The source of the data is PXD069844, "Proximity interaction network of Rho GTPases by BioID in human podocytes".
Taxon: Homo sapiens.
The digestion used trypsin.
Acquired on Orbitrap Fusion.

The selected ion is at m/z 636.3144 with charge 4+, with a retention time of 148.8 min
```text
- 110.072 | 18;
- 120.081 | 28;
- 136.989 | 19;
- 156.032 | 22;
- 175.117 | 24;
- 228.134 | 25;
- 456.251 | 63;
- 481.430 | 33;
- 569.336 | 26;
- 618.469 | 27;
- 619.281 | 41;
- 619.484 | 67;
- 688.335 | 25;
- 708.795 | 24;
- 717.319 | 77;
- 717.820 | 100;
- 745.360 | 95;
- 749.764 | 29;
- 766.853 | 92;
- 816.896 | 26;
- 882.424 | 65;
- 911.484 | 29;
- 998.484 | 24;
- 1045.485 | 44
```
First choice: LDINLLDNVVNC(+58.01)LYHGEGAQQR
Est. probability: 0.90
Runners-up: -
PTMs: carboxymethylation on C12
Formula: C108H172N32O37S
Calculated monoisotopic mass: 2541.2282 Da
Mass error: +0.1 ppm
Intensity explained: 69%
Backbone bonds with an ion: 10 of 21
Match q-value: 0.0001
Residues whose order the peaks leave open: L1-N4, L6-N8, N11-L13, E17-Q21
Assignments:
```text
- 110.072 | 18 (immonium H);
- 120.081 | 28 (n/a);
- 136.989 | 19 (n/a);
- 156.032 | 22 (n/a);
- 175.117 | 24 (y1);
- 228.134 | 25 (IN internal);
- 456.251 | 63 (b4);
- 481.430 | 33 (n/a);
- 569.336 | 26 (b5);
- 618.469 | 27 (n/a);
- 619.281 | 41 (n/a);
- 619.484 | 67 (n/a);
- 688.335 | 25 (y6);
- 708.795 | 24 (y12-NH3++);
- 717.319 | 77 (y12++);
- 717.820 | 100 (y12++ 13C);
- 745.360 | 95 (y7);
- 749.764 | 29 (n/a);
- 766.853 | 92 (y13++);
- 816.896 | 26 (n/a);
- 882.424 | 65 (y8);
- 911.484 | 29 (b8);
- 998.484 | 24 (n/a);
- 1045.485 | 44 (y9)
```